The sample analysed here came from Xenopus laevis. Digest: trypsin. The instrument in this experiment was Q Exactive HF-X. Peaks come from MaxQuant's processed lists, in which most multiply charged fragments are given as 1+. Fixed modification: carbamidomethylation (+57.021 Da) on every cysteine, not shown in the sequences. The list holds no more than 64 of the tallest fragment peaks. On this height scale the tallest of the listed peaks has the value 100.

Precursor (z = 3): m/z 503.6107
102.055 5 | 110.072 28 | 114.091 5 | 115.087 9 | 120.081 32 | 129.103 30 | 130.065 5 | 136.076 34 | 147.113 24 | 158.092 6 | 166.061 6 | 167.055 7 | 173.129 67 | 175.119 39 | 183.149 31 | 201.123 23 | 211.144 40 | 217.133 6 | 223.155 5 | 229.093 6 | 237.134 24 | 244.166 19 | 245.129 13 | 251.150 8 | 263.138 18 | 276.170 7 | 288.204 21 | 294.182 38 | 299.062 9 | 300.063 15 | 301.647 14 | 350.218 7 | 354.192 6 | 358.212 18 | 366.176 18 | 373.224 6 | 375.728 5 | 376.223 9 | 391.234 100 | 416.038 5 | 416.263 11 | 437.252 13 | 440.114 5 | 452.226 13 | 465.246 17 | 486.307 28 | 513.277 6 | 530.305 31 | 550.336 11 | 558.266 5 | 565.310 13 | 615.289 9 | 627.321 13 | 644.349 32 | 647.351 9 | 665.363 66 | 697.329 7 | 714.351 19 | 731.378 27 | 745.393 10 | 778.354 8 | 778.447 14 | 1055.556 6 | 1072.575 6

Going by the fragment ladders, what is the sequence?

The neutral mass is 1507.810 Da for the 3+ precursor at m/z 503.6107.

From the C-terminus, the y series, with water plus one proton (19.018) as its origin:
y1 175.119: +156.101 = R
y2 288.204: +113.085 = L/I
y3 416.263: +128.059 = Q
y4 530.305: +114.042 = N
y5 644.349: +114.044 = N
y6 731.378: +87.029 = S
y? 1072.575: +341.197 = a gap of unknown composition
Step from the final y ion to the whole peptide (MH+): 436.24 = a gap of unknown composition

b series | from N-terminus | start H+ (1.007):
b2 201.123: +200.116 = a gap that may be L/I + S, or T + V (this step gives no order)
b4 437.252: +236.129 = a gap that may be H + V (this step gives no order)
b5 550.336: +113.084 = L/I
b6 665.363: +115.027 = D
b7 778.447: +113.084 = L/I

The steps fix (200.116 Da)(236.129 Da)LDLSNNQLR, where a mass stands for residues that they leave open. L = Leu or Ile.

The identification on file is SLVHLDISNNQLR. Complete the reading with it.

The gap of 200.116 is SL, calculated 200.116.
The gap of 236.129 is VH, calculated 236.127.
Its calculated mass is 1507.811 Da, and the precursor gives 1507.810.

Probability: 0.99
Identified fragments: 110.072 imm. H, 158.092 y1-NH3, 173.129 a2, 175.119 y1, 201.123 b2, 288.204 y2, 350.218 int(LVH), 366.176 int(HLD), 416.263 y3, 437.252 b4, 465.246 int(VHLD), 513.277 y4-NH3, 530.305 y4, 550.336 b5, 627.321 y5-NH3, 644.349 y5, 647.351 b6-H2O, 665.363 b6, 714.351 y6-NH3, 731.378 y6, 778.447 b7, 1055.556 y9-NH3, 1072.575 y9